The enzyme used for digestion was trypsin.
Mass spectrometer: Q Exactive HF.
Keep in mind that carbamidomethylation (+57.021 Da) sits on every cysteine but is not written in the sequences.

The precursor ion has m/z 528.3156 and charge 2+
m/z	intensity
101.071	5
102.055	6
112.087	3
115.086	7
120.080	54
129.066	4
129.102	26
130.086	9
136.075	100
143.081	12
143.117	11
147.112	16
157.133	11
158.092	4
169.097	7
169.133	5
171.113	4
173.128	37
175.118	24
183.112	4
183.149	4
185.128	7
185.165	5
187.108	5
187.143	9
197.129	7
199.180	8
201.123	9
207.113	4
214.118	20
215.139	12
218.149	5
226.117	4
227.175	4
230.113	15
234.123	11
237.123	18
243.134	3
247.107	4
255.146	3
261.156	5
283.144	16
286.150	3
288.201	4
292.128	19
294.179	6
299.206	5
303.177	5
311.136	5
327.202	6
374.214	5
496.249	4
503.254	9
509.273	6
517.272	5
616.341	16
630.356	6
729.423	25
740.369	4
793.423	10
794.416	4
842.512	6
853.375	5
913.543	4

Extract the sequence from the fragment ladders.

The precursor ion (m/z 528.3156, charge 2+) has a neutral mass of 1054.617 Da.

The y ladder begins at 19.018 (water plus a proton) and is read from the C-terminus:
y1 175.118: +156.100 = R
y2 303.177: +128.059 = Q
y3 374.214: +71.037 = A
y4 503.254: +129.040 = E
y5 616.341: +113.087 = L/I
y6 729.423: +113.082 = L/I
y7 842.512: +113.089 = L/I
y8 913.543: +71.031 = A
Going from the last y ion to the whole peptide (MH+): 142.08 = a mass that would fit A + A

We read the b series from the N-terminus, starting from a proton (1.007):
b2 143.081: +142.074 = a mass that would fit A + A
b3 214.118: +71.037 = A
b4 327.202: +113.084 = L/I

Sequence with mass gaps: <gap 142.074>ALLLEAQR. Each L may be isoleucine.

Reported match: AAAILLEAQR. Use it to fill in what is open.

AA accounts for the 142.074 gap (calc. 142.074).
Its calculated mass is 1054.613 Da, and the precursor gives 1054.617.

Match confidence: secure
Peak identities:
y1 +R: 175.118
y2 +Q: 303.177
y3 +A: 374.214
y4 +E: 503.254
y5 +L: 616.341
y6 +L: 729.423
y7 +I: 842.512
y8 +A: 913.543
b2 +AA: 143.081
b3 +A: 214.118
b4 +I: 327.202
y1-NH3: 158.092
y2-NH3: 286.150
a2: 115.086
a4: 299.206
immonium Q: 101.071
immonium E: 102.055
immonium R-NH3: 112.087